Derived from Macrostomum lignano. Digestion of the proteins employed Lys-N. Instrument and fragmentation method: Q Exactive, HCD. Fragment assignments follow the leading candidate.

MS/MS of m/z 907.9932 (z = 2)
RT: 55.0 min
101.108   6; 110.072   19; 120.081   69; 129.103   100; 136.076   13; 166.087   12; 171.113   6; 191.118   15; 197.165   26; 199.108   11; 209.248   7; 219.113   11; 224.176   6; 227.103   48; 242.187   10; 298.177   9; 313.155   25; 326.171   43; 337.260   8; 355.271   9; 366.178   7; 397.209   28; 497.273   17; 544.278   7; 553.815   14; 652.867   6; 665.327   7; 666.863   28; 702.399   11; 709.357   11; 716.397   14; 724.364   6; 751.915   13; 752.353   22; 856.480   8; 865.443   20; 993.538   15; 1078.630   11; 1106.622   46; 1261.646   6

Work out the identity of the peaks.
m/z 166.09: y1 +F
m/z 313.16: y2 +F
m/z 709.36: y6
m/z 242.19: b2 +KI
m/z 355.27: b3 +L
m/z 856.48: b8
m/z 993.54: b9 +H
m/z 497.27: b9++
m/z 1106.62: b10 +L
m/z 553.82: b10++
m/z 666.86: b12++ +PE
m/z 716.40: b13++ +V
m/z 751.92: b14++ +A
m/z 224.18: b2-H2O
m/z 337.26: b3-H2O
m/z 101.11: a1
m/z 1078.63: a10
m/z 171.11: internal VA
m/z 191.12: internal AF-CO
m/z 199.11: internal PE-CO
m/z 219.11: internal AF
m/z 227.10: internal PE
m/z 326.17: internal PEV
m/z 366.18: internal LDH
m/z 397.21: internal PEVA
m/z 544.28: internal PEVAF
m/z 110.07: immonium H
m/z 120.08: immonium F

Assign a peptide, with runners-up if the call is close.
KILSGELDHLPEVAFF
Match probability: 99%
Next best: none

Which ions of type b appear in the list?
b2, b3, b8, b9, b10, b12, b13 and b14.

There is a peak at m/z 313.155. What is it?
Peak m/z 313.155 -> y2: the last 2 residues (FF), charge 1+.

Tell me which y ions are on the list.
y1, y2 and y6.